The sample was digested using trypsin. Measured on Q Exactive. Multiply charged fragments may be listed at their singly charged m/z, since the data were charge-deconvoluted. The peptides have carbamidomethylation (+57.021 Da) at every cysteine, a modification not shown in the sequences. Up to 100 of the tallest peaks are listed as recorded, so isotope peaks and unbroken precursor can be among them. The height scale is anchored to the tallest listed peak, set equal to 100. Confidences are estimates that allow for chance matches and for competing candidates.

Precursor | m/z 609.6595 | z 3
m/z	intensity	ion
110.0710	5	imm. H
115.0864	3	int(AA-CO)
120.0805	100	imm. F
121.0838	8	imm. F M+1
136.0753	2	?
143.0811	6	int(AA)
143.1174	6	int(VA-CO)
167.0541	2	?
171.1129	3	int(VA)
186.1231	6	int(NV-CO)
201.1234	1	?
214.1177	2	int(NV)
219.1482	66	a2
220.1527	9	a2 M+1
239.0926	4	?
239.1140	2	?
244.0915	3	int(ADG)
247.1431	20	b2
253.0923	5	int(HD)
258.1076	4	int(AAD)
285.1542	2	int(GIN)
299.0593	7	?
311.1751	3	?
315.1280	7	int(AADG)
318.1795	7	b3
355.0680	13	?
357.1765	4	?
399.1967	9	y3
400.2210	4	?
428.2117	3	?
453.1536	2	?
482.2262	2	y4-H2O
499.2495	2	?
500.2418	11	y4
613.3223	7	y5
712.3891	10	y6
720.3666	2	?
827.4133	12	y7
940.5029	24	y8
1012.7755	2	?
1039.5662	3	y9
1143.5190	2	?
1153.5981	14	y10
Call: FVAADGINVLDVLTHDK
Posterior probability: 0.99
Monoisotopic mass: 1825.9574 Da
Precursor error: -0.4 ppm
Share of listed intensity explained: 87%
Backbone bonds with an ion: 10 of 16
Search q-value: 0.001
Measured neutral mass: 1825.957 Da